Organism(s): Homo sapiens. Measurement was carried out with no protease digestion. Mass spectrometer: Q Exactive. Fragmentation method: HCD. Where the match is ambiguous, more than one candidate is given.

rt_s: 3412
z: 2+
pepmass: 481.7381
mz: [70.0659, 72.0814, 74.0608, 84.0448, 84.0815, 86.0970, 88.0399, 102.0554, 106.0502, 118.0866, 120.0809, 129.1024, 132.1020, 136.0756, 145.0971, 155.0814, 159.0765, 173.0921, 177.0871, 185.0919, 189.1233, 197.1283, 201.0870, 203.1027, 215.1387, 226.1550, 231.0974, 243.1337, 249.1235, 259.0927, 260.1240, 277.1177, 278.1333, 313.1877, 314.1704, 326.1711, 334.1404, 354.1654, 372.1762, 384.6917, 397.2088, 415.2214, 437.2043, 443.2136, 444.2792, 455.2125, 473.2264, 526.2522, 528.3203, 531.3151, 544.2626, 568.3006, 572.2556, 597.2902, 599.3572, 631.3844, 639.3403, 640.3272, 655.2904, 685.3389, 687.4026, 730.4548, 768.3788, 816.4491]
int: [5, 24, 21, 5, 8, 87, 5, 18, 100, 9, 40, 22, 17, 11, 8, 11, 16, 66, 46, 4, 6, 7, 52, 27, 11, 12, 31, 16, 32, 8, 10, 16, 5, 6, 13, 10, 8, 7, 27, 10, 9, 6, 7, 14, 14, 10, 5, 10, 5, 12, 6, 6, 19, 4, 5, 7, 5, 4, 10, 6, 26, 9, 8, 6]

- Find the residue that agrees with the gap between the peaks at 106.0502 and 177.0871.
  Gap 71.0369: alanine (A), residue mass 71.0371.

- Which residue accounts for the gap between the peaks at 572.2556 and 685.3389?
  Subtraction gives 113.0833, which matches the residue mass of leucine or isoleucine (L/I) (113.0841).

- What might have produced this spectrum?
  AEIEELTAS
Certainty: very high

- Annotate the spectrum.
  106.05 -> y1 | 177.09 -> y2 | 278.13 -> y3 | 201.09 -> b2 | 314.17 -> b3 | 443.21 -> b4 | 572.26 -> b5 | 685.34 -> b6 | 88.04 -> y1-H2O | 159.08 -> y2-H2O | 260.12 -> y3-H2O | 768.38 -> b7-H2O | 173.09 -> a2 | 415.22 -> a4 | 544.26 -> a5 | 473.23 -> precursor-NH3^2 | 197.13 -> internal LT-H2O | 215.14 -> internal LT | 231.10 -> internal EE-CO | 243.13 -> internal EI | 259.09 -> internal EE | 354.17 -> internal EIE-H2O | 372.18 -> internal EIE | 74.06 -> imm T | 84.04 -> imm E-H2O | 86.10 -> imm L/I | 102.06 -> imm E

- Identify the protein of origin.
  PRELI domain containing protein 3B (PRELID3B, Q9Y3B1), residues 169 to 177.